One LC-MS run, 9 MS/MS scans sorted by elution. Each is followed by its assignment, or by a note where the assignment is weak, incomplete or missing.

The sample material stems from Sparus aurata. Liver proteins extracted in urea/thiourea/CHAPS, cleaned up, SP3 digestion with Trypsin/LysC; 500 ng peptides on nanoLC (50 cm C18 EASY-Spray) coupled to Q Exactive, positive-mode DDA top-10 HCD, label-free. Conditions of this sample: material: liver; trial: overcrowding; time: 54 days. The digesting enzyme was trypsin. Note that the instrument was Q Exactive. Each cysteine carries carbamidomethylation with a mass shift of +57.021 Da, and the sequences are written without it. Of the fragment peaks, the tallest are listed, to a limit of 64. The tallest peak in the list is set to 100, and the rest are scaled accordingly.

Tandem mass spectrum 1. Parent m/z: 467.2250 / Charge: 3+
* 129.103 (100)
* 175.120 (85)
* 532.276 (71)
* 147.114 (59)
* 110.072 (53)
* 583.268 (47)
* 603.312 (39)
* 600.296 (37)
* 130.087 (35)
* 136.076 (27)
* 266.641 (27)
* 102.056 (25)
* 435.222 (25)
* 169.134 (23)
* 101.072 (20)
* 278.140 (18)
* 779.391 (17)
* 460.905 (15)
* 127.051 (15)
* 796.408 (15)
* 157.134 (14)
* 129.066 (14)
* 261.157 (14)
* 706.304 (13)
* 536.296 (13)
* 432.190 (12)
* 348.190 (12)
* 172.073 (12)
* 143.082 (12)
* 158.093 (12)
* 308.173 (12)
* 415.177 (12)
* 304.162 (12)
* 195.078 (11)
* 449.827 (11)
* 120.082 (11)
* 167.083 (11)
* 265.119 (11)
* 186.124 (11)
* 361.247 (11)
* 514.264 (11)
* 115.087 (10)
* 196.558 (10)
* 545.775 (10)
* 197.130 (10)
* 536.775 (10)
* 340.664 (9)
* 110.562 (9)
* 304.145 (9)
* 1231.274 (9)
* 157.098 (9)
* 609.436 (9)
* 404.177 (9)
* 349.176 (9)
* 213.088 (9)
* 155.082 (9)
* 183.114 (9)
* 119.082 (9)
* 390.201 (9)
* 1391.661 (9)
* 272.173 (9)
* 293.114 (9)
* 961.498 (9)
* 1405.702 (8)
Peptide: KDLSYTCRDNK - 20% / EGKTDGPHYGPGGK - 10%
Different peptides fit this precursor.
Matched peaks, taking the likeliest candidate: y1 (147.114); y2 (261.157); y4 (532.276); y4++ (266.641); b5++ (304.162); y1-H2O (129.103); y1-NH3 (130.087); y4-H2O (514.264); immonium Y (136.076)

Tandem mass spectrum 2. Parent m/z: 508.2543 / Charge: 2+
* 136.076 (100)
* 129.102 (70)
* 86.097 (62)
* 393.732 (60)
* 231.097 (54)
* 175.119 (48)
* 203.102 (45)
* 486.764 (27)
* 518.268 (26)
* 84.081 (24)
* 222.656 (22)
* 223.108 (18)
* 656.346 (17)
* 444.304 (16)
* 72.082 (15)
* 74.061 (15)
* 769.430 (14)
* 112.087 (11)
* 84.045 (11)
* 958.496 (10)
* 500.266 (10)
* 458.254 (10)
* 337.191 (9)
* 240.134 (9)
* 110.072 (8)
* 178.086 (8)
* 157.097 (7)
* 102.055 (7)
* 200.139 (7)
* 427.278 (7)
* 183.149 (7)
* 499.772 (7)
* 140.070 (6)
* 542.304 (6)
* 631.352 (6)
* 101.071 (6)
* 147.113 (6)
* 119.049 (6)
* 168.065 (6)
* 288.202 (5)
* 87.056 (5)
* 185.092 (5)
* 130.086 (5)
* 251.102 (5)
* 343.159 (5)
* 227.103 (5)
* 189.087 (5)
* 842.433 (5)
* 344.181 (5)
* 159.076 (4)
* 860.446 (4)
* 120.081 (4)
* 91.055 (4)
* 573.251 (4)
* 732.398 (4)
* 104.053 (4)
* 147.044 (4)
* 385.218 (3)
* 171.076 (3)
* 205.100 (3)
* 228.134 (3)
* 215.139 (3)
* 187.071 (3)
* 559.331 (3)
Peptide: unknown

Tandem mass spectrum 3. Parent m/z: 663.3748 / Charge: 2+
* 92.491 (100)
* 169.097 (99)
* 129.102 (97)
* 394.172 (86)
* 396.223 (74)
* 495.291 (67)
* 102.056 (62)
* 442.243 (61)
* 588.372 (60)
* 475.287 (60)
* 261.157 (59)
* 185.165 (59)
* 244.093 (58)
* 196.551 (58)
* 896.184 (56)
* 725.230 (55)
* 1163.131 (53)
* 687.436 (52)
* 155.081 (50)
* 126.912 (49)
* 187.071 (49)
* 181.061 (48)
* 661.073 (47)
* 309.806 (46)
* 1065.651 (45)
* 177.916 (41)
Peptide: unidentified

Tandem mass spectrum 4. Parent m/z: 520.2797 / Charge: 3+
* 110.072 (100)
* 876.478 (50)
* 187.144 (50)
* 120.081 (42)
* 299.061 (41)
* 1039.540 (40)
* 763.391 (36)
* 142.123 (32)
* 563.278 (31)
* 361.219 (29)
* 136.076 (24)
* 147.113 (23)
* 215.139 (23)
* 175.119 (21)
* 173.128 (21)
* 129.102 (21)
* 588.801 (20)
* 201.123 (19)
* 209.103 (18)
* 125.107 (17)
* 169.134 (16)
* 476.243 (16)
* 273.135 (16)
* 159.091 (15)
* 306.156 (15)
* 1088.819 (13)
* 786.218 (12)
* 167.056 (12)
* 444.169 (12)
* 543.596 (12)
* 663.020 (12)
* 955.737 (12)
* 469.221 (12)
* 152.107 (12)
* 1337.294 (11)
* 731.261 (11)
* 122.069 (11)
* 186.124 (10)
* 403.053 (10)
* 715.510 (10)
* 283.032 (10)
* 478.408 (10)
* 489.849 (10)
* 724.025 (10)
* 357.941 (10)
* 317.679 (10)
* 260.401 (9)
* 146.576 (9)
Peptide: not identified

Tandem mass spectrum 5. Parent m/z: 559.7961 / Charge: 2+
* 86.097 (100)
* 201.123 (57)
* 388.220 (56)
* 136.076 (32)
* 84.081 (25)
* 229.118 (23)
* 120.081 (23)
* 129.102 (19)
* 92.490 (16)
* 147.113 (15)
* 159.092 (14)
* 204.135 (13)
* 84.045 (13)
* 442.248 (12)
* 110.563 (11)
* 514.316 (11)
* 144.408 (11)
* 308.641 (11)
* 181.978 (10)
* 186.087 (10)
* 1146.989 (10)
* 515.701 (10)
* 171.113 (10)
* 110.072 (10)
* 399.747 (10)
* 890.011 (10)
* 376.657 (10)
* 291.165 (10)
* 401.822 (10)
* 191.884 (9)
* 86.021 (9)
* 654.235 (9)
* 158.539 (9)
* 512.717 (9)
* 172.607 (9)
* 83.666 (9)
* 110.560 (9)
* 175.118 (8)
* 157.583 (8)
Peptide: DLANAFVPSGK - 90%
Calculated mass: 1117.5768 Da
From protein: Acid ceramidase (ASAH1, A0A671Y9I3)
Protein positions: 79-89
Taxon: Sparus aurata
Matched peaks: y1 (147.113); y2 (204.135); y3 (291.165); y4 (388.220); b2 (229.118); y1-H2O (129.102); a2 (201.123); internal-AN (186.087); immonium K-NH3 (84.081); immonium L/I (86.097); immonium F (120.081)

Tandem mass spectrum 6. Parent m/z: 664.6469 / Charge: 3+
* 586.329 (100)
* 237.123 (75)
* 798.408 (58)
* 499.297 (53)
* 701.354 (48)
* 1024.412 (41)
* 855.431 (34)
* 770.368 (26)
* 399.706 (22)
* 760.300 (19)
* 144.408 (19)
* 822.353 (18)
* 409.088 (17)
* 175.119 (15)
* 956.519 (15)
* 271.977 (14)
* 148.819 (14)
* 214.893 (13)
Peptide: unknown

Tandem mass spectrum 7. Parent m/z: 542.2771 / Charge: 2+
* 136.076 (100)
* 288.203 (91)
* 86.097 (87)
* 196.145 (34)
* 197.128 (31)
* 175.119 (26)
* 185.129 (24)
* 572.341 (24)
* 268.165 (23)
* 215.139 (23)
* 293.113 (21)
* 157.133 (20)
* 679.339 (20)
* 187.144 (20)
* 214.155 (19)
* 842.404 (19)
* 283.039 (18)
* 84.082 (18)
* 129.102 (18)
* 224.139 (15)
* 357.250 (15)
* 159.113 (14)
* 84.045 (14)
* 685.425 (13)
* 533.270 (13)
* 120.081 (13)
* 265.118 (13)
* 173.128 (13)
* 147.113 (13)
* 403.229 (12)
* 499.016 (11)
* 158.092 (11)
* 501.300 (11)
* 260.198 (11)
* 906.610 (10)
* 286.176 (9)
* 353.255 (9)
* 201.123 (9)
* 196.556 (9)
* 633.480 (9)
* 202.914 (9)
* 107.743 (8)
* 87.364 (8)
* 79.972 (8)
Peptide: QLYEFDIR - 85%
Calculated mass: 1082.5397 Da
Matched peaks: y1 (175.119); y2 (288.203); y3 (403.229); y5 (679.339); y6 (842.404); y1-NH3 (158.092); b2-H2O (224.139); a2 (214.155); precursor-H2O++ (533.270); internal-YE-CO (265.118); internal-YE (293.113); immonium E-H2O (84.045); immonium L/I (86.097); immonium F (120.081); immonium Y (136.076)

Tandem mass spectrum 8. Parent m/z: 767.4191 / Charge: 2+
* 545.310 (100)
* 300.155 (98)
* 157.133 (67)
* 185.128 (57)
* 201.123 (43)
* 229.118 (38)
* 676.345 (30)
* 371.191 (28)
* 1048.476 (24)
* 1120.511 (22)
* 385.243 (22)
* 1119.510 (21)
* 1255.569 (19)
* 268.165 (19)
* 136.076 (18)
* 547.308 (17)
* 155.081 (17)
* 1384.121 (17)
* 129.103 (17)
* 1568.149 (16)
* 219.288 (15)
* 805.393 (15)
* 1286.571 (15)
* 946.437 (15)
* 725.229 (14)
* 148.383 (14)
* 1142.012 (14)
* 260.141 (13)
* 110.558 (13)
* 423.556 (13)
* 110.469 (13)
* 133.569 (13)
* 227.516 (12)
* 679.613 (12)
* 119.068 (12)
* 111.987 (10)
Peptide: no confident match

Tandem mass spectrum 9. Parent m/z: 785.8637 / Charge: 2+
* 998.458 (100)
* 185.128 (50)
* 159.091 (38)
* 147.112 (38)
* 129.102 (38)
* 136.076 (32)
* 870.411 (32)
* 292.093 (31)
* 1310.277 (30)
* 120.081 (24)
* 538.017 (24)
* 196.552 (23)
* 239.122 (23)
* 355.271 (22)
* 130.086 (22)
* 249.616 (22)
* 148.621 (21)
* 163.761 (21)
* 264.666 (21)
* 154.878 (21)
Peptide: LADSWGAAFMESSAK - 90%
Calculated mass: 1569.7133 Da
From protein: GTP-binding protein Rheb (rhebl1, A0A671TE61)
Protein positions: 137-151
Taxon: Sparus aurata
Matched peaks: y1 (147.112); y8 (870.411); y10 (998.458); b2 (185.128); y1-H2O (129.102); y1-NH3 (130.086); immonium F (120.081); immonium W (159.091)